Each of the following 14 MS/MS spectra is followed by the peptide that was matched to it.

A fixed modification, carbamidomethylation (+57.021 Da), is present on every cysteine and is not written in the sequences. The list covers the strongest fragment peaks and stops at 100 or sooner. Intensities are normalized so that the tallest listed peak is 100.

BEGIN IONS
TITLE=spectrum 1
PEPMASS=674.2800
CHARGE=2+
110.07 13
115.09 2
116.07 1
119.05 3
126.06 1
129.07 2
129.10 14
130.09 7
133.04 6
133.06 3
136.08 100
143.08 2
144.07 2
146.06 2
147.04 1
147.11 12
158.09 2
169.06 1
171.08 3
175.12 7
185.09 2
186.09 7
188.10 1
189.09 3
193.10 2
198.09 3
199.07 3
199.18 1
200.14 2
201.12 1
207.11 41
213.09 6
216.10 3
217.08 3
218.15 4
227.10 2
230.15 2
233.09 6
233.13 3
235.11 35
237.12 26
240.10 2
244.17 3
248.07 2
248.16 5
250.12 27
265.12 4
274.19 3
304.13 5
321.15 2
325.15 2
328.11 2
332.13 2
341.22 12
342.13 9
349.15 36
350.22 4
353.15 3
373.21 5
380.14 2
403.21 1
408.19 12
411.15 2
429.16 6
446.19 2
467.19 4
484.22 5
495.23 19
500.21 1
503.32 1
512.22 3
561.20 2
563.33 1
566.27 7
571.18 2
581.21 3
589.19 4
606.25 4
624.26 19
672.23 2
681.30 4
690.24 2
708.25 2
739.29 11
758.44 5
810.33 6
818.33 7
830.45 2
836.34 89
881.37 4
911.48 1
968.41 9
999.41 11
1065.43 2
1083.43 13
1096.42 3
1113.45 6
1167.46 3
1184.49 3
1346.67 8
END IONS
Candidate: YANYPDESCTK
Estimated probability: 99%
Modified residues: only the fixed ones
Precursor error: +0.4 ppm
Peak annotations: y1 147.11, y2 248.16, y3 408.19, y4 495.23, y5 624.26, y6 739.29, y7 836.34, y8 999.41, y8^2 500.21, y9 1113.45, y10 1184.49, b2 235.11, b3 349.15, b4 512.22, y1-18 129.10, y1-17 130.09, y2-18 230.15, y5-18 606.25, y7-18 818.33, y9-17 1096.42, y10-17 1167.46, b3-17 332.13, a2 207.11, a3 321.15, a4 484.22, int(AN-28) 158.09, int(PD-28) 185.09, int(AN) 186.09, int(ES-28) 189.09, int(ES-18) 199.07, int(PD) 213.09, int(ES) 217.08, int(SC) 248.07, int(PDE) 342.13, int(PDES) 429.16, int(PDESC) 589.19, int(PDESCT) 690.24, C(cam) immonium 133.04, Y immonium 136.08

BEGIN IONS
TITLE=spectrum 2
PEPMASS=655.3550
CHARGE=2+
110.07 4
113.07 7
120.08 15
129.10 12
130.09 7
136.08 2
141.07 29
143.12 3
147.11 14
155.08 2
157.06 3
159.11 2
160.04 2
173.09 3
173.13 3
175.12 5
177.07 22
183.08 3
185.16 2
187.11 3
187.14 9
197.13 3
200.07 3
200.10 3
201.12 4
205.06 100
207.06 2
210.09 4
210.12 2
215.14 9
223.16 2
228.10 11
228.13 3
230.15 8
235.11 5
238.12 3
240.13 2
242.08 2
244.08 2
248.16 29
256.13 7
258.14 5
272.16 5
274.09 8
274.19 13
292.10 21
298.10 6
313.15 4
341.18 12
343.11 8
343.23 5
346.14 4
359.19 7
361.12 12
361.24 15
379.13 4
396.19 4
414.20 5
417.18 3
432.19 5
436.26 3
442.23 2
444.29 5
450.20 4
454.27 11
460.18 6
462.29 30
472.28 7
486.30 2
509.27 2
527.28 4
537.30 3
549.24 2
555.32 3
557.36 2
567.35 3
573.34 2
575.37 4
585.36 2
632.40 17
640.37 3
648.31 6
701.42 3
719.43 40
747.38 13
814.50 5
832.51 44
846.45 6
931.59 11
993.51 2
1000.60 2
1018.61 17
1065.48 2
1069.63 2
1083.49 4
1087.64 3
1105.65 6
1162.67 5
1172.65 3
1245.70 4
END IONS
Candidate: M(ox)GSSVLSGITLTK
Estimated probability: 99%
Modified residues: oxidation on M1
Precursor error: -0.3 ppm
Peak annotations: y1 147.11, y2 248.16, y3 361.24, y4 462.29, y5 575.37, y6 632.40, y7 719.43, y8 832.51, y9 931.59, y10 1018.61, y11 1105.65, y12 1162.67, b2 205.06, b3 292.10, b4 379.13, y1-18 129.10, y1-17 130.09, y2-18 230.15, y3-18 343.23, y5-18 557.36, y7-18 701.42, y8-18 814.50, y10-18 1000.60, y11-18 1087.64, b2-64 141.07, b3-64 228.10, b3-18 274.09, b4-18 361.12, b5-64 414.20, b5-18 460.18, b6-64 527.28, a2 177.07, int(SV-28) 159.11, int(LS-28) 173.13, int(SV) 187.11, int(IT-28) 187.14, int(IT-18) 197.13, int(LS) 201.12, int(IT) 215.14, int(LSG-18) 240.13, int(LSG) 258.14, int(GIT) 272.16, int(SGIT) 359.19

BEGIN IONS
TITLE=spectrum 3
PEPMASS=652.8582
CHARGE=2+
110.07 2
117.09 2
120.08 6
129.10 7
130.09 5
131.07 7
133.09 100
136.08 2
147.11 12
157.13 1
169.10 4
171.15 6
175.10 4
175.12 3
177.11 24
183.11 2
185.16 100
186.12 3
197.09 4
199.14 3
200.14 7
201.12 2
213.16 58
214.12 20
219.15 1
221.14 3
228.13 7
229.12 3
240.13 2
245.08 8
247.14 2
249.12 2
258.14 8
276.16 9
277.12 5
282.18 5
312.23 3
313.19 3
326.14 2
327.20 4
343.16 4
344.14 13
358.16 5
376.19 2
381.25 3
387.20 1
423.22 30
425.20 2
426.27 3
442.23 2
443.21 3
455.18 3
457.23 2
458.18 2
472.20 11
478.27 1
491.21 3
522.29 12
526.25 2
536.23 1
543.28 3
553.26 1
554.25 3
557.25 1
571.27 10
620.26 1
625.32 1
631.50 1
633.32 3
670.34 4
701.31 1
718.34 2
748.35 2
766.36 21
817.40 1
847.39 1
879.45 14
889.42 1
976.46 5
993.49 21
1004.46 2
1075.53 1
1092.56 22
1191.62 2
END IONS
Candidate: LVVNIDEVFEK
Estimated probability: 99%
Modified residues: none
Precursor error: -0.4 ppm
Peak annotations: y1 147.11, y2 276.16, y3 423.22, y4 522.29, y6 766.36, y7 879.45, y8 993.49, y9 1092.56, y10 1191.62, b2 213.16, b3 312.23, b4 426.27, y1-18 129.10, y1-17 130.09, y2-18 258.14, y5-18 633.32, y6-18 748.35, y8-17 976.46, y9-17 1075.53, a2 185.16, int(VV-28) 171.15, int(VN-28) 186.12, int(VV) 199.14, int(NI-28) 200.14, int(ID-28) 201.12, int(VN) 214.12, int(VF-28) 219.15, int(NI) 228.13, int(ID) 229.12, int(DE) 245.08, int(VF) 247.14, int(FE-28) 249.12, int(FE) 277.12, int(VVN) 313.19, int(DEV-18) 326.14, int(VNI) 327.20, int(NID) 343.16, int(DEV) 344.14, int(IDE) 358.16, int(EVF) 376.19, int(VNID) 442.23, int(IDEV) 457.23, int(NIDE) 472.20, int(DEVF) 491.21, F immonium 120.08

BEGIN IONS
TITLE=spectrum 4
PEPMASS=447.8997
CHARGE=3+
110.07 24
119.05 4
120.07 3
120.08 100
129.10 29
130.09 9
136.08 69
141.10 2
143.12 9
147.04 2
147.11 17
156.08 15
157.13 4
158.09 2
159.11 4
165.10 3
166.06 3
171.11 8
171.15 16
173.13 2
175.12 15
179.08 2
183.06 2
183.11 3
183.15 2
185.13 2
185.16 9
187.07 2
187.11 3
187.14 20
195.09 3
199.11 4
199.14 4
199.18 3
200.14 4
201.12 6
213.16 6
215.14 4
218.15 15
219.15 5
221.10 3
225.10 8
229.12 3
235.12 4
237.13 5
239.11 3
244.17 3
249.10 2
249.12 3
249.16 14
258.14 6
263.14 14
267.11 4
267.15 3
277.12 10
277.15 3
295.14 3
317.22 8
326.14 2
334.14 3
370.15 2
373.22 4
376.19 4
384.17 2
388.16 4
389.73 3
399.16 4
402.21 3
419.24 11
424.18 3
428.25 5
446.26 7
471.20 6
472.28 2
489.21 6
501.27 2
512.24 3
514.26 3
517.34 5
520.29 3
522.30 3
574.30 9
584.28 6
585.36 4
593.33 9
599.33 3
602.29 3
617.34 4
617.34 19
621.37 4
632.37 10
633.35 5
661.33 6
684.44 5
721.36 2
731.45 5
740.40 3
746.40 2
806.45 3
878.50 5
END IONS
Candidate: YSHTIFFEVAK
Estimated probability: 99%
Modified residues: none
Precursor error: +0.6 ppm
Peak annotations: y1 147.11, y2 218.15, y3 317.22, y3^2 159.11, y4 446.26, y5 593.33, y6 740.40, b3 388.16, b4 489.21, b5 602.29, y1-18 129.10, y1-17 130.09, y2-18 200.14, y2-17 201.12, y4-18 428.25, b3-18 370.15, b4-18 471.20, a5 574.30, int(VA-28) 143.12, int(VA) 171.11, int(TI-28) 187.14, int(TI) 215.14, int(HT-18) 221.10, int(SH) 225.10, int(EV) 229.12, int(HT) 239.11, int(FE-28) 249.12, int(FF-28) 267.15, int(FE) 277.12, int(FF) 295.14, int(FEV) 376.19, int(FFE) 424.18, H immonium 110.07, F immonium 120.08, Y immonium 136.08

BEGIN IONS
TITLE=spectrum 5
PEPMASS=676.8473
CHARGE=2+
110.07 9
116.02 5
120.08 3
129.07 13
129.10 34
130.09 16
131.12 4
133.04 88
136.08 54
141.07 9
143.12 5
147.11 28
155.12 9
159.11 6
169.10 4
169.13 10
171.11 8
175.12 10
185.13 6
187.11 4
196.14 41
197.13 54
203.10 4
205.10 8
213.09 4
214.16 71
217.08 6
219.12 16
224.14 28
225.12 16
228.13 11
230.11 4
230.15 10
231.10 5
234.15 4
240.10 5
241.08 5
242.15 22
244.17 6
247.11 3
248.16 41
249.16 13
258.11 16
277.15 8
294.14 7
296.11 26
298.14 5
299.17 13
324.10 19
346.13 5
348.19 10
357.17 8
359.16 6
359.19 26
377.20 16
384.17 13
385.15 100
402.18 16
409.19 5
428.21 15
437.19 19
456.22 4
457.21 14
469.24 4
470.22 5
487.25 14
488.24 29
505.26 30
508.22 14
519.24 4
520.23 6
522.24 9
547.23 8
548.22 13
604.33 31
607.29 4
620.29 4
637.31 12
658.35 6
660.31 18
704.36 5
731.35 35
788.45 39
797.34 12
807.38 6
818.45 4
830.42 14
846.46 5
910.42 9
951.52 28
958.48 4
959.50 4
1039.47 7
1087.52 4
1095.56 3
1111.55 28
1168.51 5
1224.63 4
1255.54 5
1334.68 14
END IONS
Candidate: QLCYIAVQETK
Estimated probability: 99%
Modified residues: only the fixed ones
Precursor error: -0.4 ppm
Peak annotations: y1 147.11, y2 248.16, y3 377.20, y4 505.26, y5 604.33, y7 788.45, y8 951.52, y9 1111.55, y10 1224.63, b2 242.15, b3 402.18, y1-18 129.10, y1-17 130.09, y2-18 230.15, y3-18 359.19, y4-18 487.25, y4-17 488.24, y6-17 658.35, b2-18 224.14, b2-17 225.12, b3-18 384.17, b3-17 385.15, b4-18 547.23, b4-17 548.22, b5-18 660.31, b6-18 731.35, b7-18 830.42, b8-18 958.48, b9-18 1087.52, a2 214.16, int(AV-28) 143.12, int(AV) 171.11, int(IA) 185.13, int(ET-28) 203.10, int(ET-18) 213.09, int(VQ) 228.13, int(QE-28) 230.11, int(ET) 231.10, int(QE-18) 240.10, int(YI-28) 249.16, int(QE) 258.11, int(YI) 277.15, int(CY-28) 296.11, int(AVQ) 299.17, int(CY) 324.10, int(YIA) 348.19, int(QET) 359.16, int(AVQE) 428.21, int(LCY) 437.19, int(CYIA) 508.22, C(cam) immonium 133.04, Y immonium 136.08

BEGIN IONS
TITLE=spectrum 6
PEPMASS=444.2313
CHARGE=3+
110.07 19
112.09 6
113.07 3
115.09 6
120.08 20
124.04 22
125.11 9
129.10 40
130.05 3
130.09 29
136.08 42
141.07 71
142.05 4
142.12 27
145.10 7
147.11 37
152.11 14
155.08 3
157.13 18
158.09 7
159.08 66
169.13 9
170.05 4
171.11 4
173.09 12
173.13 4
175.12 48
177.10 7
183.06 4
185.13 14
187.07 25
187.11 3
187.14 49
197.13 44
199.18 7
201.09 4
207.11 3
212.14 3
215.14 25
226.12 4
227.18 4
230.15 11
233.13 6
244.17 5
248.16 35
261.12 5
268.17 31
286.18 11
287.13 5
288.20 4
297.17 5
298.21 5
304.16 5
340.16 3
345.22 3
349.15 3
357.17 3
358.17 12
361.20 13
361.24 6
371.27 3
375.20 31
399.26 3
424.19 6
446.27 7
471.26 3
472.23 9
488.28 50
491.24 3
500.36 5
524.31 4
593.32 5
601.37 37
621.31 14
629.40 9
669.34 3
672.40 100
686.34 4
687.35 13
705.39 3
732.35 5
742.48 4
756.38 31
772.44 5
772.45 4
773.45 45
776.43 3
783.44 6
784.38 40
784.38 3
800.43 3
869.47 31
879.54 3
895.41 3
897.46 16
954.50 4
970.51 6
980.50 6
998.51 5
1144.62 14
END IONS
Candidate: GEGFRPYYITK
Estimated probability: 99%
Modified residues: none
Precursor error: +0.3 ppm
Peak annotations: y1 147.11, y2 248.16, y3 361.24, y4 524.31, y9 1144.62, b2 187.07, y1-18 129.10, y1-17 130.09, y2-18 230.15, a2 159.08, R-17 immonium 112.09, F immonium 120.08, Y immonium 136.08

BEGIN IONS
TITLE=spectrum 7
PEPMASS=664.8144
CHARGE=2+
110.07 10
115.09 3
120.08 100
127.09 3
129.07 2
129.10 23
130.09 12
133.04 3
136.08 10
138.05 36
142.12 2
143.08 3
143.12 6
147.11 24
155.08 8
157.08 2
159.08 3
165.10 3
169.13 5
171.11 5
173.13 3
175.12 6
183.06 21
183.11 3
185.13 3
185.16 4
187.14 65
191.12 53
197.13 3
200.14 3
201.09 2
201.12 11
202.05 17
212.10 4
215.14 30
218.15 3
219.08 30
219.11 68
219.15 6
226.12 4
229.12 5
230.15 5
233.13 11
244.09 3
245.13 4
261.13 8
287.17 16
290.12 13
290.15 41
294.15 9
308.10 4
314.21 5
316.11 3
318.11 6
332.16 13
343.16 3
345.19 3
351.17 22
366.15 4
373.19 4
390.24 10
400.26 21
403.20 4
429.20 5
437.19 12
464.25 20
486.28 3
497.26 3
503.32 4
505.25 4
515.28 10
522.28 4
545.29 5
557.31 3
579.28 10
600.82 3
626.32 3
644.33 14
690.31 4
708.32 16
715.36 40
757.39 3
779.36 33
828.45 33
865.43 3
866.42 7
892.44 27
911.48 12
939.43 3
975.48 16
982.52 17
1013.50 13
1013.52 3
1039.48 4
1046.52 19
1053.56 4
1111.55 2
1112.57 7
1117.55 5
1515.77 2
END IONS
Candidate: FAAM(ox)LAEDLGM(ox)K
Estimated probability: 99%
Modified residues: oxidation on M4 and oxidation on M11
Precursor error: -0.7 ppm
Peak annotations: y1 147.11, y2 294.15, y3 351.17, y4 464.25, y5 579.28, y6 708.32, y7 779.36, y8 892.44, y9 1039.48, b2 219.11, b3 290.15, b4 437.19, y1-18 129.10, y1-17 130.09, y2-64 230.15, y3-64 287.17, y4-64 400.26, y5-64 515.28, y6-64 644.33, y6-18 690.31, y7-64 715.36, y8-64 828.45, y9-64 975.48, y10-64 1046.52, y11-64 1117.55, b4-64 373.19, b6-64 557.31, a2 191.12, int(AAM(ox)) 290.12, int(AM(ox)L) 332.16, int(AAM(ox)L) 403.20, int(LAED) 429.20, F immonium 120.08

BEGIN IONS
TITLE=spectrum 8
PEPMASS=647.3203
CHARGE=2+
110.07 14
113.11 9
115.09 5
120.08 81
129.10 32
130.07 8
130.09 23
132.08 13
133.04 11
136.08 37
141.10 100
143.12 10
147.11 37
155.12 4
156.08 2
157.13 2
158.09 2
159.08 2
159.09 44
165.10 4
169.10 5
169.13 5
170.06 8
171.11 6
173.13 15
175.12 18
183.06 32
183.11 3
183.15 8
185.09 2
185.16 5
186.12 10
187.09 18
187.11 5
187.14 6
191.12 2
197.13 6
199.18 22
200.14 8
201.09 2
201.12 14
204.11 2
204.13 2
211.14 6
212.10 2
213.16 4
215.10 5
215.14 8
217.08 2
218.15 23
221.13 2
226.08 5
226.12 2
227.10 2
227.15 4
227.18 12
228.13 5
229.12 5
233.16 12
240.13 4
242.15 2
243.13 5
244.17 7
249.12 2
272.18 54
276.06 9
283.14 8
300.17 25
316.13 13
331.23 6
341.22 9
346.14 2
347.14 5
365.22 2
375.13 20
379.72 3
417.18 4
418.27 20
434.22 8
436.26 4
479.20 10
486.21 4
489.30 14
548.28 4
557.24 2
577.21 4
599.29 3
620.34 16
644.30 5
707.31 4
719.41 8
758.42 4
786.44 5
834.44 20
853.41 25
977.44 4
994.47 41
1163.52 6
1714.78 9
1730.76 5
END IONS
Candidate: IWCDVMASLAK
Estimated probability: 99%
Modified residues: only the fixed ones
Precursor error: +0.3 ppm
Peak annotations: y1 147.11, y2 218.15, y3 331.23, y4 418.27, y5 489.30, y6 620.34, y7 719.41, y8 834.44, y9 994.47, b2 300.17, y1-18 129.10, y1-17 130.09, y2-18 200.14, y2-17 201.12, y9-17 977.44, y10-17 1163.52, a2 272.18, int(DVM) 346.14, int(CDV) 375.13, int(DVMA) 417.18, C(cam) immonium 133.04, W immonium 159.09

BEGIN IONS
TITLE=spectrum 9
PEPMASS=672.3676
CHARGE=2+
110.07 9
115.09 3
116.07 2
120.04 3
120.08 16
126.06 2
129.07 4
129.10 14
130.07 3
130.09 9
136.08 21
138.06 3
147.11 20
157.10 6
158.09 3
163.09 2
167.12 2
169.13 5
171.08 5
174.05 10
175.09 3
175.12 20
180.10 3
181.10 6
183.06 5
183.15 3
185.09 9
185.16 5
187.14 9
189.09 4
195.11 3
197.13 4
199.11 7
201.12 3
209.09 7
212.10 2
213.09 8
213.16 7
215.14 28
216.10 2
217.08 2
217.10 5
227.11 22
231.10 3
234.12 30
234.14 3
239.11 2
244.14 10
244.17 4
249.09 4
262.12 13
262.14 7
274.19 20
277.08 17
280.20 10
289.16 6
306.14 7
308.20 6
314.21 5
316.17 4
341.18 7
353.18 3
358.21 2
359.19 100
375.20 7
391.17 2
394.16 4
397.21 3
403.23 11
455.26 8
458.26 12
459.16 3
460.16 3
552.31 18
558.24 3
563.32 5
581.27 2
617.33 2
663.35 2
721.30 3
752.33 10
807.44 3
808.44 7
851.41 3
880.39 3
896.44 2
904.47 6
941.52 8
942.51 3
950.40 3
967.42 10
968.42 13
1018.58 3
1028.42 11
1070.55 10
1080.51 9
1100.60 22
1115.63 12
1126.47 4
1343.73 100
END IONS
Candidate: SRPVSSIVDEVR
Estimated probability: 99%
Modified residues: none
Precursor error: +0.1 ppm
Peak annotations: y1 175.12, y2 274.19, y3 403.23, y5 617.33, y8 904.47, y10 1100.60, b2 244.14, b10 1070.55, y1-17 158.09, b2-17 227.11, precursor 1343.73

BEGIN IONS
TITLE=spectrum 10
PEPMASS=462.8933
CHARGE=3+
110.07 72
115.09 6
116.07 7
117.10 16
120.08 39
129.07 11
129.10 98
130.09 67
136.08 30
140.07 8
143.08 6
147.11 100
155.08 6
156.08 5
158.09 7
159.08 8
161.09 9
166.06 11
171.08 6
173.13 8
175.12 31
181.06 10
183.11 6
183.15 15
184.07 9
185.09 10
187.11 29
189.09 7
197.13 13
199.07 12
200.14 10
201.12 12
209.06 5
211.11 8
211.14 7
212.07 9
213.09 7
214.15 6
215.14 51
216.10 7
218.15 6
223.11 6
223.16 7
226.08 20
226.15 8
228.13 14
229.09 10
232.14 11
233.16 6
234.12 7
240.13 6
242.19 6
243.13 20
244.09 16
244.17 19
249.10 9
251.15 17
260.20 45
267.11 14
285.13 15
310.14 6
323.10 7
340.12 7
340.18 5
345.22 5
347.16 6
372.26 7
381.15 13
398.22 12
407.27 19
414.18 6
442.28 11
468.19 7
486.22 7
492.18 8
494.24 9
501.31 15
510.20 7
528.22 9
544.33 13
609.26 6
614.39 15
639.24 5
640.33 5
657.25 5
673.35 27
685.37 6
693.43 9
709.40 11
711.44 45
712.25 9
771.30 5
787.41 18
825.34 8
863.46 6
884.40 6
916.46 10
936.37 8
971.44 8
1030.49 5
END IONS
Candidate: IENNENEHFIK
Estimated probability: 99%
Modified residues: none
Precursor error: +0.4 ppm
Peak annotations: y1 147.11, y2 260.20, y3 407.27, y4 544.33, y6 787.41, y7 916.46, y8 1030.49, b2 243.13, y1-18 129.10, y1-17 130.09, y2-18 242.19, b7-18 825.34, a2 215.14, int(NEH) 381.15, int(EHF) 414.18, int(ENEH) 510.20, int(NEHF) 528.22, H immonium 110.07, F immonium 120.08

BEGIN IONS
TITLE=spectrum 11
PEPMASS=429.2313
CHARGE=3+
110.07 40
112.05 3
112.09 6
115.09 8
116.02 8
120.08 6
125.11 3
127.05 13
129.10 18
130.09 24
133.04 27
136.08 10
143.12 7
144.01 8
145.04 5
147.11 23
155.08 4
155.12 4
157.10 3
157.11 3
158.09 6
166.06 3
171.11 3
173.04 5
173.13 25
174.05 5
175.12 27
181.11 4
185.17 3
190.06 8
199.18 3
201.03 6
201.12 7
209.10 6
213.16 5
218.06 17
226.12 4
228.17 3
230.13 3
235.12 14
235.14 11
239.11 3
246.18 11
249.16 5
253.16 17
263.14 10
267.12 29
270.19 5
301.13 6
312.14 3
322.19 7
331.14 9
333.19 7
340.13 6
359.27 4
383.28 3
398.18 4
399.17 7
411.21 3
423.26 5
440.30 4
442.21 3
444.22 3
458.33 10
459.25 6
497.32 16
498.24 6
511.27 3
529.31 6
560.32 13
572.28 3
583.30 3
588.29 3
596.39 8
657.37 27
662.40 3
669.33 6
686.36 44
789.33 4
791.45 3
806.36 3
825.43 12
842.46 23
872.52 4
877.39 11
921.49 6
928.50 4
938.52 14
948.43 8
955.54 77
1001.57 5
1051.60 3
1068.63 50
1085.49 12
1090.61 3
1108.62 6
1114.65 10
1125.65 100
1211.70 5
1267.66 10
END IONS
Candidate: CGLLRPQQGTR
Estimated probability: 99%
Modified residues: only the fixed ones
Precursor error: -0.0 ppm
Peak annotations: y1 175.12, y3 333.19, y6 686.36, y7 842.46, y8 955.54, y9 1068.63, y10 1125.65, b2 218.06, b3 331.14, b7 825.43, y1-18 157.11, y1-17 158.09, y5-17 572.28, y6-17 669.33, y8-17 938.52, y9-17 1051.60, y10-17 1108.62, b5-17 583.30, a1 133.04, a2 190.06, int(GL-28) 143.12, int(GL) 171.11, int(PQ) 226.12, int(LR) 270.19, int(LLR) 383.28, int(GLLR) 440.30, R-17 immonium 112.09

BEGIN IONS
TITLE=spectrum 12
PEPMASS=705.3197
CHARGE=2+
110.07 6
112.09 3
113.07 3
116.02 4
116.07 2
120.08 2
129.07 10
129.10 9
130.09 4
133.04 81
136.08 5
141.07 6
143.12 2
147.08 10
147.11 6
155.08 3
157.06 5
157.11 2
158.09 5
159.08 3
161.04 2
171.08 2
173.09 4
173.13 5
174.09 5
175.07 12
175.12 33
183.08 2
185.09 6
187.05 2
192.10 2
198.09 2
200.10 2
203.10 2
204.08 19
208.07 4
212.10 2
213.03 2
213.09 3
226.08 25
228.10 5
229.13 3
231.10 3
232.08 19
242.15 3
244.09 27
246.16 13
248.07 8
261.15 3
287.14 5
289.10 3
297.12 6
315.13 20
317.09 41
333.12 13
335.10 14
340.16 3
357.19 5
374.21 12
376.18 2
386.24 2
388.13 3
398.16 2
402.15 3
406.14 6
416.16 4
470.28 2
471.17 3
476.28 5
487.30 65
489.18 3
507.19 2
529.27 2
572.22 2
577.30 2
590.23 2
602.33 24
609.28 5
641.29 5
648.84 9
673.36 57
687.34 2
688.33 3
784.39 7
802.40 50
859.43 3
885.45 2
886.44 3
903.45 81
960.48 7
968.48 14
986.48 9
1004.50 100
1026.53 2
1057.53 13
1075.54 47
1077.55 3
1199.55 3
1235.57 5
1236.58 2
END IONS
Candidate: SSCATTEADLQAR
Estimated probability: 99%
Modified residues: only the fixed ones
Precursor error: -0.3 ppm
Peak annotations: y1 175.12, y2 246.16, y3 374.21, y4 487.30, y5 602.33, y6 673.36, y7 802.40, y8 903.45, y9 1004.50, y10 1075.54, y11 1235.57, b2 175.07, b3 335.10, b4 406.14, b5 507.19, y1-18 157.11, y1-17 158.09, y2-17 229.13, y3-17 357.19, y4-17 470.28, y7-18 784.39, y8-18 885.45, y9-18 986.48, y10-18 1057.53, y10-18^2 529.27, y11-18^2 609.28, b2-18 157.06, b3-18 317.09, b4-18 388.13, b5-18 489.18, a2 147.08, int(AT-18) 155.08, int(AT) 173.09, int(TT-18) 185.09, int(QA) 200.10, int(TT) 203.10, int(CA-28) 204.08, int(TE-18) 213.09, int(TE) 231.10, int(CA) 232.08, int(LQ) 242.15, int(SC) 248.07, int(CAT) 333.12, R-17 immonium 112.09, C(cam) immonium 133.04

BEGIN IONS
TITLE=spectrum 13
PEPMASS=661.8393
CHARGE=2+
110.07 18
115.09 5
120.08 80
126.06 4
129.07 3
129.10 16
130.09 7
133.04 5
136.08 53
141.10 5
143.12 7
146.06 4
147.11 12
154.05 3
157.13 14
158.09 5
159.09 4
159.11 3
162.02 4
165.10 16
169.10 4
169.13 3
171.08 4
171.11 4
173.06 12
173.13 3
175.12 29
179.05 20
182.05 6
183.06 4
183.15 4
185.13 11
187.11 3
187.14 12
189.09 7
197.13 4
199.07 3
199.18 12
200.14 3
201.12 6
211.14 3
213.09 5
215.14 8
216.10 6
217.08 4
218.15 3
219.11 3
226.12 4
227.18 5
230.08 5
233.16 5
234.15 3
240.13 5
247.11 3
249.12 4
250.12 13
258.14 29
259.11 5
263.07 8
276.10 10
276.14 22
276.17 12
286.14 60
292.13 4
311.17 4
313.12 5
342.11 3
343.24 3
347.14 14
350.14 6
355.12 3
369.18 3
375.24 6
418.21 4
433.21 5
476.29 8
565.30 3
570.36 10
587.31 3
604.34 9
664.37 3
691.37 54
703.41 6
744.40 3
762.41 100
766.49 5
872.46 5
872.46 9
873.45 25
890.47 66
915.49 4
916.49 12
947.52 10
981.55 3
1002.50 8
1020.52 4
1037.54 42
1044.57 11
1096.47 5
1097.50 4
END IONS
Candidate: DGLFQASQTVTR
Estimated probability: 99%
Modified residues: none
Precursor error: +1.1 ppm
Peak annotations: y1 175.12, y2 276.17, y3 375.24, y4 476.29, y5 604.34, y6 691.37, y7 762.41, y8 890.47, y9 1037.54, b2 173.06, b3 286.14, y1-17 158.09, y5-17 587.31, y7-18 744.40, y8-18 872.46, y8-17 873.45, a3 258.14, int(GL-28) 143.12, int(GL) 171.11, int(TV-28) 173.13, int(TV) 201.12, int(SQ) 216.10, int(FQ) 276.14, F immonium 120.08

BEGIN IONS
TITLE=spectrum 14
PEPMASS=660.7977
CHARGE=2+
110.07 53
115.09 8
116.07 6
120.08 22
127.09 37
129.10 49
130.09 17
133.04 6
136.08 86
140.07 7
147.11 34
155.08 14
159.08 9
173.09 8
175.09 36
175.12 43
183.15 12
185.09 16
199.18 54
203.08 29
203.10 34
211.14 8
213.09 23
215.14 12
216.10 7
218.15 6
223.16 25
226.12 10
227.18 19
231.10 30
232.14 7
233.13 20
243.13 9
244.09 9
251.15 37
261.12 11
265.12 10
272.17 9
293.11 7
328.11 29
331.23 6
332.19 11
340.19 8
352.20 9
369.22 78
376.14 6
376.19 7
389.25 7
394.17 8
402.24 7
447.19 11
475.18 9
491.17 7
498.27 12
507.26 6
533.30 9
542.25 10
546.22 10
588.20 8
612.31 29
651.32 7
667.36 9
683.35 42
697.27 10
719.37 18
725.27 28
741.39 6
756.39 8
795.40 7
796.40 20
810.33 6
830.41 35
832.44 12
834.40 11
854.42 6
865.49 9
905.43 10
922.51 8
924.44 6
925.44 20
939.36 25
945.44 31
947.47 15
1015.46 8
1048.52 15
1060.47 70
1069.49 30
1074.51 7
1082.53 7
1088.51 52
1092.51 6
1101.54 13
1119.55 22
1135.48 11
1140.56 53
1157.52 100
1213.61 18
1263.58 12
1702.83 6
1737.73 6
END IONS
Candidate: YPDDFANEPPR
Estimated probability: 99%
Modified residues: none
Precursor error: +2.0 ppm
Peak annotations: y1 175.12, y2 272.17, y3 369.22, y4 498.27, y5 612.31, y6 683.35, y7 830.41, y8 945.44, y9 1060.47, y10 1157.52, b2 261.12, y3-17 352.20, a2 233.13, int(PDD) 328.11, int(PDDF) 475.18, int(PDDFA) 546.22, F immonium 120.08, Y immonium 136.08

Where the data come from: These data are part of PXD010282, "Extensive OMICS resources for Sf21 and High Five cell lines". Species listed for the study: Spodoptera frugiperda and Trichoplusia ni. The digestion used trypsin. Charge deconvolution was applied to those fragments whose charge was readable.